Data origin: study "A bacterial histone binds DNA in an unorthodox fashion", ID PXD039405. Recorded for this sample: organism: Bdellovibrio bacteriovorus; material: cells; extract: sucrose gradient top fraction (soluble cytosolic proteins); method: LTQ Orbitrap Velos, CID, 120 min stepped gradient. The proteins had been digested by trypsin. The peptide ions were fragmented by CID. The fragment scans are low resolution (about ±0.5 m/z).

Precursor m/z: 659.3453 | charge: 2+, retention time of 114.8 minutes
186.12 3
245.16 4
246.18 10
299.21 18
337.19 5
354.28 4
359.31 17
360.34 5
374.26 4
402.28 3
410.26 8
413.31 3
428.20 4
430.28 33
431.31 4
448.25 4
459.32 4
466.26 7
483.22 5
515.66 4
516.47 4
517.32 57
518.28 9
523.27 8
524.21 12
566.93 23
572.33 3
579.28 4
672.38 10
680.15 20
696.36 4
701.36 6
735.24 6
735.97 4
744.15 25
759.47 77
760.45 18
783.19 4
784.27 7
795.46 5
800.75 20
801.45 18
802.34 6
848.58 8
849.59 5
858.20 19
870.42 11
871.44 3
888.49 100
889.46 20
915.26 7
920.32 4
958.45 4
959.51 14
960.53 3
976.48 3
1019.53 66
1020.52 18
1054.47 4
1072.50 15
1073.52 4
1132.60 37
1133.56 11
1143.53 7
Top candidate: GQLMEIESALAR
How sure: 99%
Mods: none | Formula: C55H96N16O19S | Error: +0.2 ppm | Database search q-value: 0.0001 | Precursor neutral mass: 1316.676 Da | Order taken from the database: G1-Q2, S8-A9
Peak identities: 186.12 -> b2 | 246.18 -> y2 | 299.21 -> b3 | 359.31 -> y3 | 360.34 -> y3 13C | 402.28 -> a4 | 430.28 -> y4 or b4 | 517.32 -> y5 | 518.28 -> y5 13C | 566.93 -> y10 2+ | 672.38 -> b6 | 759.47 -> y7 | 760.45 -> y7 13C | 801.45 -> b7 | 802.34 -> b7 13C | 870.42 -> b8-H2O | 888.49 -> y8 | 889.46 -> y8 13C | 959.51 -> b9 | 960.53 -> b9 13C | 1019.53 -> y9 | 1020.52 -> y9 13C | 1054.47 -> b10-H2O | 1072.50 -> b10 | 1073.52 -> b10 13C | 1132.60 -> y10 | 1133.56 -> y10 13C | 1143.53 -> b11